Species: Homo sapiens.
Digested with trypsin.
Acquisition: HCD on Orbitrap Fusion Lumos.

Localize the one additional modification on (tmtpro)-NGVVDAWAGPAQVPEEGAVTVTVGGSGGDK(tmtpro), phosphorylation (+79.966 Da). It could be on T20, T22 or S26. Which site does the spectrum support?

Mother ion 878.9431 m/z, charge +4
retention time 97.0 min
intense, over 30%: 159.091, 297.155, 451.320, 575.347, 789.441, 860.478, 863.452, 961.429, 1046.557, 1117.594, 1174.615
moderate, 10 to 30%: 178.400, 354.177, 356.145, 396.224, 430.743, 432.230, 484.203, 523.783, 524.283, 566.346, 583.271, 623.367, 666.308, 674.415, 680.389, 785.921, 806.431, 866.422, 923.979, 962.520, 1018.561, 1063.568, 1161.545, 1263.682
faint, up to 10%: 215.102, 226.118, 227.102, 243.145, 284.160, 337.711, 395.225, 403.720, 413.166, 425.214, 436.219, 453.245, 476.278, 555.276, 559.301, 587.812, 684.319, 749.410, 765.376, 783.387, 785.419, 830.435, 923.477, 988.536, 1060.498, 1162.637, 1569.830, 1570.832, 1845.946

Position of the modification: S26. Written out: (tmtpro)-NGVVDAWAGPAQVPEEGAVTVTVGGS(ph)GGDK(tmtpro). It is S26, and not T22, that fits y7 at 961.429 and y8 at 1060.498. The assignment to S26 agrees with y7 at 961.429 and y8 at 1060.498, while the assignment to T20 does not.

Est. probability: 0.99
Ion assignments: 159.091 = immonium W; 215.102 = internal VD; 226.118 = internal AGP; 227.102 = internal PE; 297.155 = internal PAQ; 354.177 = internal GPAQ; 356.145 = internal PEE; 396.224 = internal PAQV; 403.720 = y6-H3PO4^2+; 413.166 = internal PEEG; 432.230 = y7-H3PO4^2+; 451.320 = y1; 476.278 = b2; 484.203 = internal PEEGA; 566.346 = y2; 575.347 = b3; 583.271 = internal PEEGAV; 623.367 = y3; 674.415 = b4; 680.389 = y4; 749.410 = y5-H3PO4; 789.441 = b5; 806.431 = y6-H3PO4; 860.478 = b6; 863.452 = y7-H3PO4; 923.477 = y17-H3PO4^2+; 923.979 = y17-H3PO4^2+ iso1; 961.429 = y7; 962.520 = y8-H3PO4; 1018.561 = a7; 1046.557 = b7; 1060.498 = y8; 1063.568 = y9-H3PO4; 1117.594 = b8; 1161.545 = y9; 1162.637 = y10-H3PO4; 1174.615 = b9; 1263.682 = y11-H3PO4; 1569.830 = b13; 1570.832 = b13 iso1; 1845.946 = y17-H3PO4